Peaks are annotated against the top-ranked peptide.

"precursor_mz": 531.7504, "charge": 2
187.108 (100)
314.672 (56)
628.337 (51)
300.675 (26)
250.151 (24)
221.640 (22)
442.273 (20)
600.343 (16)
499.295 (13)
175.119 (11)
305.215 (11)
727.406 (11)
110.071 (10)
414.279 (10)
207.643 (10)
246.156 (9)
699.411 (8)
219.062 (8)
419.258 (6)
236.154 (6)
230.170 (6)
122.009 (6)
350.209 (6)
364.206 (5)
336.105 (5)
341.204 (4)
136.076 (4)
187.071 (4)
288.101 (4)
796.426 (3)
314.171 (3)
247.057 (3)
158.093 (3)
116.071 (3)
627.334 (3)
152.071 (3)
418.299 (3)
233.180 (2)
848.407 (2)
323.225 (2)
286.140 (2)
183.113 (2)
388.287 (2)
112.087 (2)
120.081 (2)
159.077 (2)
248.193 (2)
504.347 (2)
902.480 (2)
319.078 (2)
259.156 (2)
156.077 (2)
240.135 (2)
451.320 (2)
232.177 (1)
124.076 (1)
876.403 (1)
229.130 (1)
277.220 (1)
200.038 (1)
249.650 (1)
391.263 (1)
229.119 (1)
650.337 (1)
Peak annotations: 110.071 (imm H), 159.077 (int(GE-CO)), 187.071 (int(GE)), 187.108 (y2), 219.062 (int(C(mmts)P-CO)), 229.119 (int(EV)), 247.057 (int(C(mmts)P)), 286.140 (int(GEV)), 305.215 (cleaved tag), 336.105 (y3), 364.206 (b4^2), 414.279 (a1), 442.273 (b1), 499.295 (b2), 600.343 (a3), 628.337 (b3), 699.411 (a4), 727.406 (b4), 848.407 (a5), 876.403 (b5)
Peptide call: (tmtpro)-HGEVC(mmts)PA
Chance of being right: 95%
Competing matches: none
Chemical formula: C38[13C]7H72N10[15N]2O13S2 | Precursor mass error: -9.1 ppm | Bond coverage: 5 of 6 | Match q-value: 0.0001 | Precursor neutral mass: 1061.486 Da | Cleavage: one end was not made by the enzyme

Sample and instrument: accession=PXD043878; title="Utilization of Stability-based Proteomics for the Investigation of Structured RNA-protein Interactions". Species of origin: Homo sapiens. The sample: strain: LNCaP; material: nuclear lysate. Proteolysis: trypsin. Instrument: Orbitrap Exploris 480 (fragmentation by HCD).